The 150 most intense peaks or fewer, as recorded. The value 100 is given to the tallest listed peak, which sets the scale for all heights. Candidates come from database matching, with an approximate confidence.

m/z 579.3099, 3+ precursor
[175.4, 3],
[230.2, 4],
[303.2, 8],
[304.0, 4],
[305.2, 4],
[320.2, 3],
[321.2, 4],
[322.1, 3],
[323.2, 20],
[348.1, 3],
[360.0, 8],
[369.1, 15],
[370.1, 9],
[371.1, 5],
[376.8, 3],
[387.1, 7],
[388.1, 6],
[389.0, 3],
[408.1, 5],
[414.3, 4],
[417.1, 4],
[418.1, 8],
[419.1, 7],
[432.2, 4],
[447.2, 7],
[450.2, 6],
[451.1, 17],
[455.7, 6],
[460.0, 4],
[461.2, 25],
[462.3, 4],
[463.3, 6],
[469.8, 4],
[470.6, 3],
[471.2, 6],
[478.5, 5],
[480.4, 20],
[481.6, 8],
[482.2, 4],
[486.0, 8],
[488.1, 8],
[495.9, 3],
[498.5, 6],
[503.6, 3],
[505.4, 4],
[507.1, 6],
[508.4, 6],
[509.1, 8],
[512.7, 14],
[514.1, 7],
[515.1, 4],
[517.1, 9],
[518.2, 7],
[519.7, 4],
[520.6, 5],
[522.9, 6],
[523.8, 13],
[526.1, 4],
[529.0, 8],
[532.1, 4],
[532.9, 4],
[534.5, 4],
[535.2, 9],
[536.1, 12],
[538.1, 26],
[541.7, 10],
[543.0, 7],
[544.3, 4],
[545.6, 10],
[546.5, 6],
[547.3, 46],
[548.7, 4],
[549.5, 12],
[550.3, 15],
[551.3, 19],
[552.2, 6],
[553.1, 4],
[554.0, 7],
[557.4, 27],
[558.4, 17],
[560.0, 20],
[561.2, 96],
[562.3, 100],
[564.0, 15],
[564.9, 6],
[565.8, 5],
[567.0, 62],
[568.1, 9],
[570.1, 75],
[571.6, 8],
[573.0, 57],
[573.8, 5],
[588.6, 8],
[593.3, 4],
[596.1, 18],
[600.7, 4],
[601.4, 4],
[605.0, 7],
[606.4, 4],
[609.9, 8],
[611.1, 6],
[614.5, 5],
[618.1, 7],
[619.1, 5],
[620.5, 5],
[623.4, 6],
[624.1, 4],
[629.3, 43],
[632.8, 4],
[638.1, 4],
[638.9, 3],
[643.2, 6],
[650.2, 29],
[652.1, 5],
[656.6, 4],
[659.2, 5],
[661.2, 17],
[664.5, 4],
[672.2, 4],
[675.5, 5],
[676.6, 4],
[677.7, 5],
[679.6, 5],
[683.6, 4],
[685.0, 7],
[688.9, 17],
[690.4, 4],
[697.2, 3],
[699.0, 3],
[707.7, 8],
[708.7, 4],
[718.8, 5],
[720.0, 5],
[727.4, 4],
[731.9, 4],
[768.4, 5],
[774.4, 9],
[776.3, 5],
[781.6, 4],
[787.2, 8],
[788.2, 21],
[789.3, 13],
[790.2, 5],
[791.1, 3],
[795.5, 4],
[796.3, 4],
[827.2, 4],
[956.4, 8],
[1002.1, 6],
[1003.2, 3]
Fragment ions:
360.0: y3
461.2: y4
661.2: y6
774.4: y7
517.1: y9 2+
538.1: b8 2+
688.9: b11 2+
551.3: y10-H2O 2+
629.3: b10-H2O 2+
588.6: y11 2+ or b9 2+
573.0: prec-H2O 3+
462.3: y4 isotope
Hits: {"(tmtpro)-ASPGSEELTVTNAR": 0.90}
Theoretical neutral mass: 1734.9073 Da; Bonds covered: 5 of 13; Neutral mass: 1734.908 Da; Residues whose order the peaks leave open: A1-S5, T9-V10, N12-R14

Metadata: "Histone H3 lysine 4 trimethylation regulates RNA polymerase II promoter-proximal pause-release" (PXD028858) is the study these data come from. The sample was obtained from Mus musculus. Protease: trypsin. Tandem mass spectra were obtained on Orbitrap Fusion Lumos by means of CID fragmentation. Fragment masses are of low resolution, good to about 0.5 m/z.